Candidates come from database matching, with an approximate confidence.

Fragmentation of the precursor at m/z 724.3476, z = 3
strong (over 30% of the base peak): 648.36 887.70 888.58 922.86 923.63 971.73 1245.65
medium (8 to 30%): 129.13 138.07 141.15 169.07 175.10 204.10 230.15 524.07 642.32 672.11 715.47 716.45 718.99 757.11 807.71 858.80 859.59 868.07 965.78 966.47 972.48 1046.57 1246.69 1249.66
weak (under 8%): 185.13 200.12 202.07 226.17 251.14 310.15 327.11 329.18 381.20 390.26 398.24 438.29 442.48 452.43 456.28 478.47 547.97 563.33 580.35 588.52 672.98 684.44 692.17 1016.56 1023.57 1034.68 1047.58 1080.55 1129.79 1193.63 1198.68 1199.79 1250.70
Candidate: DNPAGCTGLPSYSEHPTLRR, 0.99
Theoretical neutral mass: 2170.0225 Da
Intensity explained: 54%
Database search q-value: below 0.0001
Residues the ladder does not order: D1-N2, S11-E14, H15-R19
Matched peaks:
175.10: y1
390.26: y6++
1245.65: y10
672.11: y11++
757.11: y13++
807.71: y14++
858.80: y15++
887.70: y16++
922.86: y17++
971.73: y18++
648.36: y18+++
230.15: b2
327.11: b3
398.24: b4
716.45: b8
310.15: b3-NH3
381.20: b4-NH3
438.29: b5-NH3
202.07: a2
642.32: y5 or b7-NH3
1246.69: y10 isotope

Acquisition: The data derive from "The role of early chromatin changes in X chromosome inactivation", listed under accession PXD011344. Organism: Mus musculus. The sample: strain: TX1072 female embryonic stem cell line or derived clone; material: embryonic stem cell nuclear extract; extract: anti-FLAG immunoprecipitation, on-bead digest. The proteins were cleaved with trypsin. Instrument: Orbitrap Fusion, HCD. Low-resolution MS/MS; allow 0.5 m/z on fragment masses.